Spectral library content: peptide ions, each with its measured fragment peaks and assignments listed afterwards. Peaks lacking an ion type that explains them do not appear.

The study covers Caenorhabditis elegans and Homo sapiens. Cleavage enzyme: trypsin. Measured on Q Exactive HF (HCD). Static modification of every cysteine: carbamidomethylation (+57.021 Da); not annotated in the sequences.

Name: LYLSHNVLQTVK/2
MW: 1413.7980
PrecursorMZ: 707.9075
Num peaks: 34
101.071 140 Imm-Q
110.072 426 Imm-H
129.102 383 y1-H2O+
130.087 339 y1-NH3+
136.076 870 Imm-Y
147.113 597 y1+
173.129 102 internal LS-CO
183.113 97 internal LS-H2O
201.123 214 internal LS
225.099 140 internal SH
242.149 88 internal LQ
246.181 180 y2+
249.160 999 a2+
252.109 81 internal HN
277.155 712 b2+
338.183 72 internal LSH
347.228 163 y3+
438.211 84 internal SHNV
469.776 256 y8++
475.292 112 y4+
513.291 213 y9++
569.834 191 y10++
588.376 156 y5+
651.366 143 y11++
687.440 79 y6+
728.374 108 b6+
801.486 235 y7+
827.444 190 b7+
938.552 152 y8+
940.525 108 b8+
1025.574 231 y9+
1068.582 68 b9+
1138.665 150 y10+
1151.627 84 b10-H2O+
Confidence in the match: 0.99

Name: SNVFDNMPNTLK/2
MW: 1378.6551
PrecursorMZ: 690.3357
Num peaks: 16
120.081 488 Imm-F
129.103 436 y1-H2O+
130.087 227 y1-NH3+
147.113 400 y1+
174.088 140 a2+
185.056 86 b2-NH3+
202.082 999 b2+
260.197 134 y2+
283.142 90 b3-H2O+
295.141 52 internal PNT-H2O
301.151 155 b3+
313.151 99 internal PNT
572.341 311 y5+
817.422 81 y7+
932.453 150 y8+
1079.516 175 y9+
Confidence in the match: 0.99

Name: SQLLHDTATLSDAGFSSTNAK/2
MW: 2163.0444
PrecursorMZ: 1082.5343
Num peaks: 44
216.098 959 b2+
218.150 180 y2+
251.149 133 internal LH
253.093 356 internal HD
315.166 151 y3-NH3+
329.182 999 b3+
332.193 227 y3+
354.140 76 internal HDT
425.176 77 internal HDTA
433.241 221 y4+
442.265 155 b4+
479.262 89 internal LLHD
520.272 247 y5+
551.329 220 a5+
579.326 242 b5+
607.305 315 y6+
694.350 314 b6+
777.382 71 b7-H2O+
795.400 141 b7+
811.396 230 y8+
848.416 113 b8-H2O+
852.894 98 y17-H2O++
853.385 83 y17-NH3++
861.903 246 y17++
866.432 145 b8+
882.432 371 y9+
949.465 127 b9-H2O+
967.477 116 b9+
974.980 71 y19++
997.463 145 y10+
1062.557 106 b10-H2O+
1073.518 147 precursor-H2O++
1080.559 96 b10+
1084.490 305 y11+
1197.583 212 y12+
1282.629 148 b12+
1298.628 233 y13+
1353.647 98 b13+
1369.657 191 y14+
1410.673 91 b14+
1470.702 261 y15+
1568.713 77 y16-NH3+
1585.734 319 y16+
1722.798 266 y17+
Confidence in the match: 0.99